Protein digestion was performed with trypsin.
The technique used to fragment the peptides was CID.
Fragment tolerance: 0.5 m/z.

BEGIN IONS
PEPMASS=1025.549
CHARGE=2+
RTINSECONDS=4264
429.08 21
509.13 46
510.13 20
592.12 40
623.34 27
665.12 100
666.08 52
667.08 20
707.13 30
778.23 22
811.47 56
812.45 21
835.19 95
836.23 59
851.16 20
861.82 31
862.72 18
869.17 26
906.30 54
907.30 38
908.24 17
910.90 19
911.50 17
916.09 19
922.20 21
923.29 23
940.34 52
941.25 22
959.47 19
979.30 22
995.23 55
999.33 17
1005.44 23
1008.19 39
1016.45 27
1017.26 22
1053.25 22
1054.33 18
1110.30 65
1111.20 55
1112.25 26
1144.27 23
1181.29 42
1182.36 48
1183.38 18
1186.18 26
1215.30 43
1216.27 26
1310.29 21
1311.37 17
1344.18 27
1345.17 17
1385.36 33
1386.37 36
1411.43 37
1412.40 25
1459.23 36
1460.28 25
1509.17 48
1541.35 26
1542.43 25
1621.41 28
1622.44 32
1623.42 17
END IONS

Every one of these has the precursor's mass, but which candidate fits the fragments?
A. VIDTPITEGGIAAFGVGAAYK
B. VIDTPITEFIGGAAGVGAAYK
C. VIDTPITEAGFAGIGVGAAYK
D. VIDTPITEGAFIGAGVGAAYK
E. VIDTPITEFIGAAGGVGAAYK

C, which is VIDTPITEAGFAGIGVGAAYK. In terms of matched b and y ions, the counts are 13 for A, 14 for B, 20 for C, 15 for D and 14 for E.

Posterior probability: 99%
Peak identities: b(4) at 429.08, y(5) at 509.13, y(5)+i at 510.13, y(7) at 665.12, y(7)+i at 666.08, y(8) at 778.23, y(17)^2 at 811.47, y(9) at 835.19, y(9)+i at 836.23, b(8)-18 at 851.16, y(18)^2 at 861.82, b(8) at 869.17, y(10) at 906.30, y(10)+i at 907.30, b(9)-18 at 922.20, b(9) at 940.34, b(9)+i at 941.25, b(10)-18 at 979.30, p-18^2 at 1016.45, y(11) at 1053.25, y(11)+i at 1054.33, y(12) at 1110.30, y(12)+i at 1111.20, b(11) at 1144.27, y(13) at 1181.29, b(12) at 1215.30, b(12)+i at 1216.27, y(14) at 1310.29, y(14)+i at 1311.37, b(14) at 1385.36, b(14)+i at 1386.37, y(15) at 1411.43, y(15)+i at 1412.40, b(16) at 1541.35, b(16)+i at 1542.43, y(17) at 1621.41, y(17)+i at 1622.44